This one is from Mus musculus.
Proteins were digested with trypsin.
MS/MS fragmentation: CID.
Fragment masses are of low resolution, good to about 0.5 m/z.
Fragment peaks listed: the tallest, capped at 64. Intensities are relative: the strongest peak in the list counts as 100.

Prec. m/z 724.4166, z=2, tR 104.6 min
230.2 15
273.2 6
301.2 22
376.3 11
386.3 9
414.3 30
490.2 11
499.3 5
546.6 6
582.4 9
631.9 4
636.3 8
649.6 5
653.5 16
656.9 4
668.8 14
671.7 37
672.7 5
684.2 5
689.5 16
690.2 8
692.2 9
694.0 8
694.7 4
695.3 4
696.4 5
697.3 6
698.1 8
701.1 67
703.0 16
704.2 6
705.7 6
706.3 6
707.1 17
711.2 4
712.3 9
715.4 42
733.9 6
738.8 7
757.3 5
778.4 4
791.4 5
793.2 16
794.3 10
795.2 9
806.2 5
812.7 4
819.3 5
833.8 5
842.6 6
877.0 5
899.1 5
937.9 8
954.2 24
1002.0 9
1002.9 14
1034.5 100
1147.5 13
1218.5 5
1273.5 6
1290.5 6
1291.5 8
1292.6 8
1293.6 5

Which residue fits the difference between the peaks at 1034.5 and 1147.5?
The gap equals 113.0 and corresponds to leucine or isoleucine (L/I), which has a residue mass of 113.1.

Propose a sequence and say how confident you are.
[TMT6plex]-ALPAAAWSLYR
Probability correct: 99%

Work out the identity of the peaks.
a1 273.2, b1 301.2, a2 386.3, b2 414.3, b4 582.4, b5 653.5, precursor-H2O^2 715.4, y6-NH3 778.4, y9 1034.5, y10 1147.5

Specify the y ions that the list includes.
y9 and y10.

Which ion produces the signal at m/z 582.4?
Ion b4 is the peak at m/z 582.4: the first 4 residues (ALPA), charge 1+.

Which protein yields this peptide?
Ribosomal oxygenase 1 (Riox1, Q9JJF3), residues 243 to 253.